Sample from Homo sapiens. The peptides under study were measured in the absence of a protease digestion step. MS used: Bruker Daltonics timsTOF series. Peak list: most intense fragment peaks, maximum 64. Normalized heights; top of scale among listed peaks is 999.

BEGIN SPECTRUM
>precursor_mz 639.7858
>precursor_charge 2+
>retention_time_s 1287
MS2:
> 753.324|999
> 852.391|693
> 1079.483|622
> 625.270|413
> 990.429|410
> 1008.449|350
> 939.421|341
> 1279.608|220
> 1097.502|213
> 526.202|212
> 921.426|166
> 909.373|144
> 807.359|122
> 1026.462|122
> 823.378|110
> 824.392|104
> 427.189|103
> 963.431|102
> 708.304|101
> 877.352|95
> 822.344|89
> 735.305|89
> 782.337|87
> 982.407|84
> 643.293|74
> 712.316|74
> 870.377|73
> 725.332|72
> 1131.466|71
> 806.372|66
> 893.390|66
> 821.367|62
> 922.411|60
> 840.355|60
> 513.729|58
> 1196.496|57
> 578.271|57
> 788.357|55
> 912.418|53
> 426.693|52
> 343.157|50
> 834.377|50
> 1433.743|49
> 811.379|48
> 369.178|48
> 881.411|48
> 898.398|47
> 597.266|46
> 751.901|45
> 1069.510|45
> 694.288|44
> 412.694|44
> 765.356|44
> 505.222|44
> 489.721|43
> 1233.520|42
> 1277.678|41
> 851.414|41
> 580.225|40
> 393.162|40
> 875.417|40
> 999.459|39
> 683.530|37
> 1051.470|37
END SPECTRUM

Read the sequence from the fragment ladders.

The precursor is at m/z 639.7858, its charge is 2+, and its neutral mass is 1277.557 Da.

The b series is read from the N-terminus and starts from a proton (1.007):
b ion 526.202: +525.195 = an unread stretch
b ion 625.270: +99.068 = V
b ion 753.324: +128.054 = Q
b ion 852.391: +99.067 = V
b ion 939.421: +87.030 = S
b ion 1026.462: +87.041 = S
b ion 1097.502: +71.040 = A
From: last b ion; to: whole peptide (MH+ - H2O); difference: 163.05 = Y

That gives {525.195}VQVSSAY; these steps do not settle the rest.

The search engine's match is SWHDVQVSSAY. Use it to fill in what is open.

525.195 = SWHD (calculated 525.197)
Whole peptide: calculated 1277.568 Da, measured 1277.557.

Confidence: very strong
Explained peaks:
343.16: internal DVQ
393.16: b3-H2O
426.69: b7++
427.19: y4
505.22: b9-NH3++
513.73: b9++
526.20: b4
597.27: a5
625.27: b5
725.33: a6
735.31: b6-H2O
753.32: b6
824.39: a7
834.38: b7-H2O
852.39: b7
921.43: b8-H2O
922.41: b8-NH3
939.42: b8
1008.45: b9-H2O
1026.46: b9
1069.51: a10
1079.48: b10-H2O
1097.50: b10